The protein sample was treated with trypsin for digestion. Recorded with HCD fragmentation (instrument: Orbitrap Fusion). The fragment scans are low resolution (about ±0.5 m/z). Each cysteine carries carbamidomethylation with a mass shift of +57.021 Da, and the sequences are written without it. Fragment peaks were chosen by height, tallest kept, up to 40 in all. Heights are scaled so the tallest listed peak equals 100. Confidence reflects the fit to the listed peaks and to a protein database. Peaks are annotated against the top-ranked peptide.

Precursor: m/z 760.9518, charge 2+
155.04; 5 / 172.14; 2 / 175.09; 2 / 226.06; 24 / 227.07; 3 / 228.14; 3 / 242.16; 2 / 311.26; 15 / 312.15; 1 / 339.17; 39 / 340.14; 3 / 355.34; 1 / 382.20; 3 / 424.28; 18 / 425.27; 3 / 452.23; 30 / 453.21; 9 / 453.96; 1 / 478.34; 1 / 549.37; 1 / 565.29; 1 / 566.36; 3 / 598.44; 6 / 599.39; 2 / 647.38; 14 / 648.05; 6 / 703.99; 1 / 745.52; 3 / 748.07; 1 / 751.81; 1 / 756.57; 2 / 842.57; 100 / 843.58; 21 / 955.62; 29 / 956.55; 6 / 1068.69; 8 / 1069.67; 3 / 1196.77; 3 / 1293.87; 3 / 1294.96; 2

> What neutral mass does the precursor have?
Neutral mass: 1519.889 Da; formula: (m/z − 1.00728) × 2.

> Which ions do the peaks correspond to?
y6	598.44
y7	745.52
y8	842.57
y9	955.62
y10	1068.69
y12	1196.77
y13	1293.87
y13 2+	647.38
b2	228.14
b4	382.20
b6	566.36
y6 isotope	599.39
y8 isotope	843.58
y9 isotope	956.55
y10 isotope	1069.67
y13 isotope	1294.96

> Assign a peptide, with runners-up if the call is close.
[Carbamyl]-AIPGAILPFPGGIVR
Confidence in the match: highly likely, 85%

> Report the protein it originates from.
Formylmethanofuran--tetrahydromethanopterin formyltransferase (ffsA, A0ABF7PFI7), residues 197 to 211.

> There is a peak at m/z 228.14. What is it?
The m/z 228.14 peak is b2, meaning the first 2 residues (AI), charge 1+.

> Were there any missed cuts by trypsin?
The peptide contains none.